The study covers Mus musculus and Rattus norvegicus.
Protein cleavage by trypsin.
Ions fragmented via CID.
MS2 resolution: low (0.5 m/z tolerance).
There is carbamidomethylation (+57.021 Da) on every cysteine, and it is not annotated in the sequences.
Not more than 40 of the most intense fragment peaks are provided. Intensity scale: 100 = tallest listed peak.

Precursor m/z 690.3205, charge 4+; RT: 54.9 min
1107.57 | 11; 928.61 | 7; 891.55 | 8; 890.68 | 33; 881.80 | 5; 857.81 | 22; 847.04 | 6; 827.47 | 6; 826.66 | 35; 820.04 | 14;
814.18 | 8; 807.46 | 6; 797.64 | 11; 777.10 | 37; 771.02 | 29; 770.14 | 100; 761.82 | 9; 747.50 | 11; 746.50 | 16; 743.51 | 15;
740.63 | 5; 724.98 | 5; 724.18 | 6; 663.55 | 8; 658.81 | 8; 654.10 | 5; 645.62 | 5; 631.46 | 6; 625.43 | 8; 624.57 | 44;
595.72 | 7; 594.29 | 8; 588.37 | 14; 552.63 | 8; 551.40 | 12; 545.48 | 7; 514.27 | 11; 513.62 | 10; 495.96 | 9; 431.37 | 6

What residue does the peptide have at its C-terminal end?
Arginine [R].

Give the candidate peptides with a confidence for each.
STLETGCTEQICMGSIMLPSHHIR
Reliability: near certain, 99%

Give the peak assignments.
746.50 y6, 495.96 y8²⁺, 624.57 y11²⁺, 770.14 y13²⁺, 513.62 y13³⁺, 826.66 y14²⁺, 551.40 y14³⁺, 890.68 y15²⁺, 724.18 y18³⁺, 777.10 y20³⁺, 857.81 y22³⁺, 431.37 b4, 1107.57 b10, 514.27 b5-H2O

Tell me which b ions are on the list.
b4 and b10.

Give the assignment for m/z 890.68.
The ion at m/z 890.68 is y15²⁺, corresponding to the last 15 residues (QICMGSIMLPSHHIR), charge 2+.

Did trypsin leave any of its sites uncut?
None were missed.